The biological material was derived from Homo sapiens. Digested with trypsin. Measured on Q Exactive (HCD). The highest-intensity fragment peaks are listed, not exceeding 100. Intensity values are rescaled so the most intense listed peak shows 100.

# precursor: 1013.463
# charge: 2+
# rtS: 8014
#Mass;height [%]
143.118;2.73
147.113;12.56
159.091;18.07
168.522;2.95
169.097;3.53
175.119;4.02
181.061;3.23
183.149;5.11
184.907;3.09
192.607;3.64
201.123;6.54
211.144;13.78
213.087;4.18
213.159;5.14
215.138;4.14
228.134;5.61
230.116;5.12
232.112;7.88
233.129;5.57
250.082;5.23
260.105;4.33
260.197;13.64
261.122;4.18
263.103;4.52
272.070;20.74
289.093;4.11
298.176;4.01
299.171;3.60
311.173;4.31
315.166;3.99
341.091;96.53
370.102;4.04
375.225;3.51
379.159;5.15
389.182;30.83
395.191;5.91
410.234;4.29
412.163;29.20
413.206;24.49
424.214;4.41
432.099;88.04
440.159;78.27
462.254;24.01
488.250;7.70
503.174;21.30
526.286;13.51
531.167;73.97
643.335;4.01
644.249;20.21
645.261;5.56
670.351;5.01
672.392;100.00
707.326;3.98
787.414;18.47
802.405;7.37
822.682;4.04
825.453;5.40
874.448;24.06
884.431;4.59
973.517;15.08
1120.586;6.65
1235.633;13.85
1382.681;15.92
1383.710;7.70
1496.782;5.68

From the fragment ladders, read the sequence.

Precursor m/z 1013.463, charge 2+, neutral mass 2024.911 Da.

Here is the y series, read from the C-terminus and starting from water plus a proton (19.018):
y1 147.113: +128.095 = K
y2 260.197: +113.084 = L/I
y3 375.225: +115.028 = D
y4 462.254: +87.029 = S
y6 672.392: +210.138 = a gap (could be L/I + P, in either order)
y7 787.414: +115.022 = D
y8 874.448: +87.034 = S
y9 973.517: +99.069 = V
y10 1120.586: +147.069 = F
y12 1382.681: +262.095 = a gap (could be D + F, or M + M, in either order)
From the last y ion up to MH+: 643.24 = an unresolved gap

b ladder from the N-terminus, baseline proton = 1.007:
b ion 272.070: +271.063 = an unresolved gap
b ion 432.099: +160.029 = C(+57.02)
b ion 531.167: +99.068 = V
b ion 644.249: +113.082 = L/I

That gives {271.063}C(+57.02)VL{262.095}FVSD{210.138}SDLK; these steps do not settle the rest. I and L are not distinguished.

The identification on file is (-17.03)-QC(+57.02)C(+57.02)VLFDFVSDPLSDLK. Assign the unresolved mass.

271.063 = (-17.03)-QC(+57.02) (calculated 271.063)
262.095 = FD (calculated 262.095)
210.138 = PL (calculated 210.137)
The whole peptide comes to 2024.922 Da, against 2024.911 measured.

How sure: 90%
Peaks accounted for: 147.113 (y1); 260.197 (y2); 375.225 (y3); 462.254 (y4); 672.392 (y6); 787.414 (y7); 874.448 (y8); 973.517 (y9); 1120.586 (y10); 1382.681 (y12); 272.070 (b2); 432.099 (b3); 531.167 (b4); 644.249 (b5); 503.174 (a4); 183.149 (PL-CO internal); 201.123 (LS internal); 211.144 (PL internal); 213.087 (DP internal); 213.159 (VL internal); 232.112 (C(+57.02)V-CO internal); 260.105 (C(+57.02)V internal); 263.103 (FD internal); 298.176 (PLS internal); 526.286 (PLSDL internal)